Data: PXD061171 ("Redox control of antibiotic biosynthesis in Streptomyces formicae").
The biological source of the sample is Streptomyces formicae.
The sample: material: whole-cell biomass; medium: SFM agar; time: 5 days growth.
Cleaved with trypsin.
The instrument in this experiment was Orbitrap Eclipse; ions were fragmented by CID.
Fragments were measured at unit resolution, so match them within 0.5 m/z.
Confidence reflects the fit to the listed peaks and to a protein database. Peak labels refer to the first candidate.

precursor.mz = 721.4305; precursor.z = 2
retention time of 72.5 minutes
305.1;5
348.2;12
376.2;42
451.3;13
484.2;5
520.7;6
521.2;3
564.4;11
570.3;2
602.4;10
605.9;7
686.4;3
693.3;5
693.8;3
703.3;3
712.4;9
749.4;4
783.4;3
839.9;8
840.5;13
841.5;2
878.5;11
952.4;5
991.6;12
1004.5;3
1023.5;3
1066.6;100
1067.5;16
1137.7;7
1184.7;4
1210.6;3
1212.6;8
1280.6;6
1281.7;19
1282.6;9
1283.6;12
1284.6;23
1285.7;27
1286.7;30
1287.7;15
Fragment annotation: 1066.6 is y6, 376.2 is b1, 1067.5 is y6 M+1, 451.3 is y1, 840.5 is y4, 991.6 is b6, 348.2 is a1, 564.4 is y2, 878.5 is b5, 602.4 is b3, 712.4 is p-H2O++, 693.3 is y3, 952.4 is y5-NH3, 749.4 is b4, 841.5 is y4 M+1
Interpretation: [TMTpro]-APEFELK[TMTpro], almost certain, 99%
Elemental formula: C55[13C]14H110N10[15N]4O18 | Calculated monoisotopic mass: 1440.8474 Da | Intensity explained: 55% | Backbone bonds with an ion: 5 of 6 | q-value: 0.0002 | Source protein: Alkyl hydroperoxide reductase E (KY5_2445c, A0A291Q7J0) | Protein positions: 12-18 | Taxon: Streptomyces formicae | Observed mass: 1440.846 Da | Order not fixed by the main ion series: P2-E3